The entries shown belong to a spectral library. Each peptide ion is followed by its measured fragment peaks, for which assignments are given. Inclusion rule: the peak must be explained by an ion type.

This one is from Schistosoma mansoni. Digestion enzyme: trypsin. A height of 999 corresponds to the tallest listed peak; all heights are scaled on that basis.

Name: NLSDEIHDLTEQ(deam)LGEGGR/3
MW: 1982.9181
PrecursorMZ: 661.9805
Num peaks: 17
175.119 196 y1+
183.113 274 LS-H2O internal
200.139 999 a2+
201.124 129 LS internal
203.066 140 SD internal
228.134 245 b2+
253.093 199 HD internal
289.162 292 y3+
332.108 225 SDE internal
475.226 862 y5+
588.310 419 y6+
717.350 254 y7+
846.397 280 y8+
947.442 451 y9+
1060.522 498 y10+
1175.556 667 y11+
1312.618 271 y12+
Chance of being right: 0.99